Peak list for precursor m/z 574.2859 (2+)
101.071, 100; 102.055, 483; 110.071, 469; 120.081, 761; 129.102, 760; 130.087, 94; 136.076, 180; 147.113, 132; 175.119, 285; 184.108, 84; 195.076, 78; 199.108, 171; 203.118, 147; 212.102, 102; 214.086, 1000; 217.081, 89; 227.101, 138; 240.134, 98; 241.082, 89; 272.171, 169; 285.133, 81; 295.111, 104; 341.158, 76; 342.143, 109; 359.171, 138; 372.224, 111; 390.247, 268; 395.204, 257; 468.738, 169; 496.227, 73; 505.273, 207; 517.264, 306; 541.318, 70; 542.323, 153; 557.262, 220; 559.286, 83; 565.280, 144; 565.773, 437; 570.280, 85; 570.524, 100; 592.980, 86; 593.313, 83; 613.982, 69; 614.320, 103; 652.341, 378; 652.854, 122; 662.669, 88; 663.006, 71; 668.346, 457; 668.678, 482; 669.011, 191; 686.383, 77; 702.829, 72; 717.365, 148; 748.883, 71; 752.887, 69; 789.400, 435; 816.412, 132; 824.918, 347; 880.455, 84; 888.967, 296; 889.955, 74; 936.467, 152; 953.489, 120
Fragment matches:
mz,ion
175.119,y1 +R
390.247,y3 +SK
505.273,y4 +N[Deamidated]
652.341,y5 +F
789.400,y6 +H
395.204,y6 2+
936.467,y7 +F
468.738,y7 2+
517.264,y8 2+ +P
212.102,b2 +NP
359.171,b3 +F
496.227,b4 +H
195.076,b2-NH3
341.158,b3-H2O
342.143,b3-NH3
184.108,a2
565.280,precursor-H2O 2+
565.773,precursor-NH3 2+
110.071,immonium H
120.081,immonium F
Rank 1: NPFHFN[Deamidated]SKR - 0.99
PTMs: deamidation on N6
Chemical formula: C52H74N16O14
Calculated mass: 1146.5570 Da
Precursor error: +0.2 ppm
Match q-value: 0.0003
Residues the ladder does not order: S7-K8

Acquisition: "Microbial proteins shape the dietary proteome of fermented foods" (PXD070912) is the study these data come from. The sample: material: tempeh; extract: SDS lysate, S-Trap tryptic peptides. enzyme=trypsin. Fragmentation was carried out by HCD, with Orbitrap Exploris 480 as the instrument.